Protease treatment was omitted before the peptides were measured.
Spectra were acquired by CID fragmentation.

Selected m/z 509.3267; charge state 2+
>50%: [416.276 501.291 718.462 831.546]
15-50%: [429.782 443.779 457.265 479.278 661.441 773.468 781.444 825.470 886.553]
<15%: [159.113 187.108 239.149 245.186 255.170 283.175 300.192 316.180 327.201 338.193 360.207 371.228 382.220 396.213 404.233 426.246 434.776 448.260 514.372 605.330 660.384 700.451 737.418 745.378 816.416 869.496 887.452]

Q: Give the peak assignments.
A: [(159.113, "a2"), (187.108, "b2"), (245.186, "y2"), (300.192, "b3"), (416.276, "y7^2+"), (434.776, "b8-18^2+"), (443.779, "b8^2+"), (514.372, "y4"), (660.384, "b6"), (661.441, "y5"), (718.462, "y6"), (773.468, "b7"), (831.546, "y7"), (886.553, "b8")]

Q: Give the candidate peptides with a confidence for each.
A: SVIGFRILL
How sure: almost certain
Next best: none in contention

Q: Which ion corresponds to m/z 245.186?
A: m/z 245.186 is due to y2, that is, the last 2 residues (LL), charge 1+.

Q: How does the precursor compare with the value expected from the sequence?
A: We calculate m/z 509.3264, so the error is +0.6 ppm.

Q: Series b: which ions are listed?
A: b2, b3, b6, b7 and b8.

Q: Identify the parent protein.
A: T cell receptor alpha chain constant (TRAC, P01848), residues 115 to 123 (shared; other genes: 1).